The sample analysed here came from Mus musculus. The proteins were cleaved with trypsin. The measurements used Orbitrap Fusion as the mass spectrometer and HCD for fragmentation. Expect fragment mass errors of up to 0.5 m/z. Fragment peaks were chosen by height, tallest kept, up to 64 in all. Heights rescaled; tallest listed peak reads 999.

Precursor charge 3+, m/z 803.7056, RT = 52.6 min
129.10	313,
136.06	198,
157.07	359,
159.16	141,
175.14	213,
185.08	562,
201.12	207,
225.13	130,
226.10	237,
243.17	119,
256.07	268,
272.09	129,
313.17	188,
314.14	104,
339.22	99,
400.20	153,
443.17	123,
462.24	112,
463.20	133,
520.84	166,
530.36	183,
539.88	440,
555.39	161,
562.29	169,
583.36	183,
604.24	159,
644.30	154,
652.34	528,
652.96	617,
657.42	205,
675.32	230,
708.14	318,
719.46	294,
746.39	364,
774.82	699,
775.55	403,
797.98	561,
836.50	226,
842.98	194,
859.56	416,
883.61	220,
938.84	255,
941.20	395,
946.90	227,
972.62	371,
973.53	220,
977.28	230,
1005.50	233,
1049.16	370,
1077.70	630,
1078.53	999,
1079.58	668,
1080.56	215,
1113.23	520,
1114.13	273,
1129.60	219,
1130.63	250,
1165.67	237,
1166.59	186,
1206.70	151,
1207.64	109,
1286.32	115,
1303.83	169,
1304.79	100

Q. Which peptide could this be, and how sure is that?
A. SPAGSEDCDDEPPHLIALSSVNR
Confidence: 99%

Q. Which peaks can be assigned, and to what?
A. {"a2 or y1-H2O": 157.07, "y1": 175.14, "b2": 185.08, "b3": 256.07, "y2-NH3": 272.09, "b4": 313.17, "b5": 400.20, "y10++ or y15+++": 555.39, "y5": 562.29, "y11++": 604.24, "b7": 644.30, "y12++": 652.34, "y6-H2O": 657.42, "y6": 675.32, "b14++": 719.46, "y7": 746.39, "y14++ or y22+++": 774.82, "b15++": 775.55, "precursor-H2O+++": 797.98, "y8": 859.56, "y16++": 883.61, "y17++": 941.20, "y9": 972.62, "y9 M+1": 973.53, "b10": 977.28, "y18++": 1005.50, "y19++": 1049.16, "y20++": 1077.70, "y21++": 1113.23, "y11": 1206.70, "y11 M+1": 1207.64, "y12": 1303.83, "y12 M+1": 1304.79}

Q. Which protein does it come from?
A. Serine/threonine-protein kinase RIO2 (Riok2, Q9CQS5), residues 433 to 455.

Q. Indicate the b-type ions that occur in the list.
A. b2, b3, b4, b5, b7, b10, b14 and b15.

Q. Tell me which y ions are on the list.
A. y1, y5, y6, y7, y8, y9, y11, y12, y16, y17, y18, y19, y20 and y21.

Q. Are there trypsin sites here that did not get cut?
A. It has none.